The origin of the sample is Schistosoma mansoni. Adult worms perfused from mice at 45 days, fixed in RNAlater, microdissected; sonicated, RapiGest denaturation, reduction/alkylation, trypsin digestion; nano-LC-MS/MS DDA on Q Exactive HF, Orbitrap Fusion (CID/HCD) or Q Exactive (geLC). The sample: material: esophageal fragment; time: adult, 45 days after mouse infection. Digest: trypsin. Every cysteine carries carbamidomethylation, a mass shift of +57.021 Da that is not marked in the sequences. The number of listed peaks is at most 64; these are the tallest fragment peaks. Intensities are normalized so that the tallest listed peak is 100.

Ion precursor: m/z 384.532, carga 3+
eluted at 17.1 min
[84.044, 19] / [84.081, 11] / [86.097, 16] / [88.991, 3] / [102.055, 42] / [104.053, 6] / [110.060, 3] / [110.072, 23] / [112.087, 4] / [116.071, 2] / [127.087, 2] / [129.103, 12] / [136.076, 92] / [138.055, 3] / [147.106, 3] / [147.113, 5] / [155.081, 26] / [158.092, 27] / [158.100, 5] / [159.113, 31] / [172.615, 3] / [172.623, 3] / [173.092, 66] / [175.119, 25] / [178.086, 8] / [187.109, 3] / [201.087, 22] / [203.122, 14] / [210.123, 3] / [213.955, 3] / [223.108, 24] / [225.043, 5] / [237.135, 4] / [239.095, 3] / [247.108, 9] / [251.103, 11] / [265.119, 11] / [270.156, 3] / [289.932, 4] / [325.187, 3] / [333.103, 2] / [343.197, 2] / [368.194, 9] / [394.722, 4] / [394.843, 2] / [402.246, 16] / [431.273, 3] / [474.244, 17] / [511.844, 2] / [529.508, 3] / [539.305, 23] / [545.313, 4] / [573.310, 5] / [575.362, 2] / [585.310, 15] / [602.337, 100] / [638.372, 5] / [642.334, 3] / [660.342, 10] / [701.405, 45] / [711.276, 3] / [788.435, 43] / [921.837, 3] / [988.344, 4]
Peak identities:
84.044,E-H2O immonium
84.081,K-NH3 immonium
102.055,E immonium
112.087,R-NH3 immonium
129.103,y1-H2O
136.076,Y immonium
147.113,y1
159.113,internal SV-CO
173.092,a2
187.109,internal SV
201.087,b2
223.108,internal YS-CO
251.103,internal YS
394.722,y7^2
431.273,y3
545.313,y4
585.310,y5-NH3
602.337,y5
701.405,y6
788.435,y7
Peptide: AEYSVGNQRK
Confidence: 99%
Modifications: none | Formula: C48H78N16O17 | Calculated monoisotopic mass: 1150.5731 Da | Matched intensity: 63% | Cleavages seen: 7 of 9 | Protein: 14-3-3 epsilon 2 (Q95W36) | Position in protein: 134-143 | Measured neutral mass: 1150.574 Da